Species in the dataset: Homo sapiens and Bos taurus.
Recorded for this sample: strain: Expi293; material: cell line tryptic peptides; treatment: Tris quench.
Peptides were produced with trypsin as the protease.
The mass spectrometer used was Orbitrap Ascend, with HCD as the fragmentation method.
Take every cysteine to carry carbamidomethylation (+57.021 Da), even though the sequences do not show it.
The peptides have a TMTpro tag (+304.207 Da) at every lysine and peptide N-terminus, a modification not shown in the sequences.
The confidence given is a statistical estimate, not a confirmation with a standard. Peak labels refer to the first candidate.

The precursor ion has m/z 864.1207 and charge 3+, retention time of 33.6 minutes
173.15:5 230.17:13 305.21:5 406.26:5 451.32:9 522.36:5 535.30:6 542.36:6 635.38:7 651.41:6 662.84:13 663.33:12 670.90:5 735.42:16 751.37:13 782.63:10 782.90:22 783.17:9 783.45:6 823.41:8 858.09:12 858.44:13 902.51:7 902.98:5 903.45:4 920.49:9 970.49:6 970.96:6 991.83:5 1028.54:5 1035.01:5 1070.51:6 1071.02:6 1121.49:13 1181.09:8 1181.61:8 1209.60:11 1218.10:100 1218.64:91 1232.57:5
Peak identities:
y1 +K	451.32
y2 +A	522.36
y3 +E	651.41
y4^2 +K	542.36
y6^2 +GE	635.38
y7^2 +A	670.90
y8^2 +E	735.42
y12^2	920.49
y14^2 +ES	1028.54
b1 +T	406.26
b2 +E	535.30
b4 +ES	751.37
b13^2	970.49
b14^2 +E	1035.01
b9-18	1232.57
p-17^3	858.44
tag ion	305.21
Best candidate: TEESPASDEAGEKEAK
Match confidence: 99%
Molecular formula: C91[13C]21H183N21[15N]6O41; Calculated monoisotopic mass: 2589.3591 Da; Mass error: -7.3 ppm; Explained intensity: 25%; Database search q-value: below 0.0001; From protein: Non-histone chromosomal protein HMG-14 (HMGN1, P05114); Observed mass: 2589.340 Da; Order not shown by the fragments: E3-S4, P5-D8, G11-E12